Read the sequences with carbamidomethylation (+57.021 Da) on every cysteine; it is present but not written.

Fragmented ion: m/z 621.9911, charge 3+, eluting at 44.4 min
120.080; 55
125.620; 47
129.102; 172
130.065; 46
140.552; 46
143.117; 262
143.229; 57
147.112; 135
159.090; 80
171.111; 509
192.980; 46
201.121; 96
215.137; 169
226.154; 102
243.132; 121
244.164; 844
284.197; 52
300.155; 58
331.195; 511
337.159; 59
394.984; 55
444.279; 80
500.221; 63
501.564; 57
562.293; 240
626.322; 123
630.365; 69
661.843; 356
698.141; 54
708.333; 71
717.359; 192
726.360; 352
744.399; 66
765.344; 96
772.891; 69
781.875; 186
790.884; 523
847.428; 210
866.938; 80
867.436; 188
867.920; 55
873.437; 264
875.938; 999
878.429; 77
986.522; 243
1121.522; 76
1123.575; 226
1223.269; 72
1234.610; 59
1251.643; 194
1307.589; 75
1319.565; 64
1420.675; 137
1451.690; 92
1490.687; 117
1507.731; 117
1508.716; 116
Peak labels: 147.112 is y(1); 244.164 is y(2); 331.195 is y(3); 444.279 is y(4); 630.365 is y(5); 744.399 is y(6); 873.437 is y(7); 986.522 is y(8); 1123.575 is y(9); 562.293 is y(9)²⁺; 1251.643 is y(11); 626.322 is y(11)²⁺; 661.843 is y(12)²⁺; 726.360 is y(13)²⁺; 790.884 is y(14)²⁺; 847.428 is y(15)²⁺; 875.938 is y(16)²⁺; 171.111 is b(2); 284.197 is b(3); 878.429 is b(9); 1234.610 is b(12); 1420.675 is b(13); 129.102 is y(1)-H2O; 226.154 is y(2)-H2O; 717.359 is y(13)-H2O²⁺; 781.875 is y(14)-H2O²⁺; 866.938 is y(16)-H2O²⁺; 867.436 is y(16)-NH3²⁺; 143.117 is a(2); 201.121 is IS internal; 215.137 is LE-CO internal; 243.132 is LE internal; 300.155 is GLE internal; 337.159 is AGAH internal; 159.090 is immonium W
Peptide matches:
1) IGLEEAGAHIENWISPK, probability 99%
Modified residues: none
Matched intensity: 84%
Cleavages seen: 15 of 16

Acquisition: Digest: trypsin. The instrument in this experiment was Orbitrap Exploris 480; ions were fragmented by HCD.